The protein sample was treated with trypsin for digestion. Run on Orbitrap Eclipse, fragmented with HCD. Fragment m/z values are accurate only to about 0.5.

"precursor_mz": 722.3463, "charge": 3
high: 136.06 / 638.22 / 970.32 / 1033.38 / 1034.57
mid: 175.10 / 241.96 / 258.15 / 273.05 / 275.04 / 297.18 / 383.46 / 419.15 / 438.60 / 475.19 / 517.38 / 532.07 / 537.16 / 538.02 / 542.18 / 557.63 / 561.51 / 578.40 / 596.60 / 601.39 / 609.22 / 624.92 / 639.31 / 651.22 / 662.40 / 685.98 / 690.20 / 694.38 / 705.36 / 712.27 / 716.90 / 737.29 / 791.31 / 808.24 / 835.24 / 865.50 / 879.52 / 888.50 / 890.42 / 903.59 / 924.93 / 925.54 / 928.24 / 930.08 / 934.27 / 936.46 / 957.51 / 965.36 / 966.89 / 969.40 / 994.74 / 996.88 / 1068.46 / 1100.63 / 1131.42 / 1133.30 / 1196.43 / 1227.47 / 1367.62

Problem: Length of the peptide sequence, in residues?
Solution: It has 19 residues.

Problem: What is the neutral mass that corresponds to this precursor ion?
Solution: 2164.017 Da, where the mass equals 3 times (m/z − 1.00728).

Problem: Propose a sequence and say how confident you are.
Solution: IFHGIGSPC(cam)YPAQVYGQDR
Confidence: 0.99

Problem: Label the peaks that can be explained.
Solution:
y1	175.10
y4	475.19
y5	638.22
y6	737.29
y7	865.50
y8	936.46
y9	1033.38
y9 2+	517.38
y10	1196.43
b7	712.27
b9	969.40
b12 2+	651.22
y2-NH3	273.05
b7-H2O	694.38
imm Y	136.06

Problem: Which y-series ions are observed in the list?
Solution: y1, y4, y5, y6, y7, y8, y9 and y10.

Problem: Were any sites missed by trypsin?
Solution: None.

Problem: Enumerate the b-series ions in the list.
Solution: b7, b9 and b12.

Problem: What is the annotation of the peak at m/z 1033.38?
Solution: m/z 1033.38 corresponds to y9, i.e. the last 9 residues (PAQVYGQDR), charge 1+.